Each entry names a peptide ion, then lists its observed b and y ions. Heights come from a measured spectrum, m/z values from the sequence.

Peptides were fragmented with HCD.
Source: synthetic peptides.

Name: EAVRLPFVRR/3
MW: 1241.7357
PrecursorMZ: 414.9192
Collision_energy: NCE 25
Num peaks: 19
175.1190 74 y1
201.0870 14 b2
215.6479 9 y3^2
285.1739 4 b5^2
331.2201 12 y2
333.7003 6 b6^2
337.7085 54 y5^2
394.2505 56 y6^2
430.2885 24 y3
456.2565 8 b4
472.3011 13 y7^2
521.8353 44 y8^2
534.8193 100 b9^2
557.3538 37 y9^2
569.3406 25 b5
577.3569 10 y4
674.4097 5 y5
813.4617 10 b7
912.5302 5 b8

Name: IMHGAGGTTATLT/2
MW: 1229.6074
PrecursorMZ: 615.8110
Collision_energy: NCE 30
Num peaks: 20
120.0655 43 y1
233.1496 84 y2
334.1973 9 y3
363.1736 3 b8^2
382.1907 44 b3
413.6974 22 b9^2
439.2122 12 b4
449.2160 28 b10^2
493.7487 7 y11^2
499.7398 41 b11^2
510.2493 19 b5
556.2819 4 b12^2
567.2708 9 b6
624.2922 11 b7
725.3399 36 b8
826.3876 33 b9
849.4312 2 y10
897.4247 65 b10
998.4724 100 b11
1111.5564 7 b12

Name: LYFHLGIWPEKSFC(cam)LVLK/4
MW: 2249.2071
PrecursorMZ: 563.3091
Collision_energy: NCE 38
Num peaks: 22
147.1128 95 y1
260.1969 77 y2
277.1547 10 b2
359.2653 19 y3
472.3493 10 y4
497.7914 19 y8^2
561.2820 36 b4
609.6710 7 y15^3
610.8390 71 y10^2
632.3800 25 y5
674.3661 21 b5
703.8787 18 y11^2
731.3875 100 b6
736.3903 5 b12^2
779.4484 26 y6
788.9315 8 y13^2
844.4716 37 b7
845.4734 25 y14^2
866.4804 81 y7
994.5754 44 y8
1123.6180 17 y9
1220.6708 46 y10

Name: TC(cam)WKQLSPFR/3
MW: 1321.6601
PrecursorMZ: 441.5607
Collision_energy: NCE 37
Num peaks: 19
175.1190 51 y1
210.1237 16 y3^2
253.6397 1 y4^2
262.0856 30 b2
322.1874 21 y2
352.6629 1 b5^2
419.2401 100 y3
438.2585 3 y7^2
448.1649 6 b3
506.2722 57 y4
531.2982 1 y8^2
576.2599 2 b4
611.3135 1 y9^2
619.3562 34 y5
704.3185 10 b5
747.4148 36 y6
817.4025 1 b6
875.5098 12 y7
1061.5891 1 y8

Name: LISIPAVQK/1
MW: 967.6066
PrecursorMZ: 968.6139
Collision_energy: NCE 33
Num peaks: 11
147.1128 2 y1
227.1754 9 b2
275.1714 11 y2
314.2074 21 b3
374.2398 15 y3
427.2915 2 b4
445.2769 3 y4
542.3297 100 y5
595.3813 3 b6
655.4138 7 y6
742.4457 5 y7

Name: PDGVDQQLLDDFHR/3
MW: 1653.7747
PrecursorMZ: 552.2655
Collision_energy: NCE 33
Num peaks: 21
175.1190 22 y1
213.0870 14 b2
230.1268 4 y3^2
270.1085 13 b3
287.6403 6 y4^2
312.1779 12 y2
345.1537 9 y5^2
369.1768 24 b4
401.6957 12 y6^2
458.2378 6 y7^2
459.2463 33 y3
484.2038 40 b5
574.2732 34 y4
612.2624 21 b6
689.3002 95 y5
721.8548 4 y12^2
740.3210 42 b7
802.3842 100 y6
853.4050 7 b8
915.4683 39 y7
1043.5269 7 y8

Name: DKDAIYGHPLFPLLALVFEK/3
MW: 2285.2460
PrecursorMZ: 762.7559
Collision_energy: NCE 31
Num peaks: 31
147.1128 39 y1
244.1292 26 b2
276.1554 13 y2
359.1561 22 b3
423.2238 40 y3
430.1932 12 b4
450.7141 25 b8^2
499.2405 10 b9^2
515.3208 18 y9^2
522.2922 24 y4
543.2773 14 b5
555.7825 22 b10^2
588.8550 8 y10^2
629.3168 27 b11^2
635.3763 14 y5
677.8431 4 b12^2
706.4134 19 y6
734.3852 16 b13^2
762.4529 100 y13^2
790.9272 10 b14^2
819.4974 25 y7
826.4457 19 b15^2
882.9878 5 b16^2
900.4210 44 b8
929.0373 11 y16^2
932.5815 8 y8
1022.0693 24 y18^2
1029.6343 75 y9
1176.7028 24 y10
1257.6262 11 b11
1386.8395 36 y12

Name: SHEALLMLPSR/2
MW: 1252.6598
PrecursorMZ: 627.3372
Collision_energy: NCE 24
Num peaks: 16
175.1190 4 y1
225.0982 96 b2
354.1408 55 b3
359.2037 41 y3
425.1779 42 b4
472.2878 35 y4
538.2620 54 b5
583.8212 24 y10^2
603.3283 59 y5
651.3461 39 b6
716.4124 66 y6
782.3865 24 b7
829.4964 38 y7
895.4706 28 b8
900.5335 64 y8
1029.5762 100 y9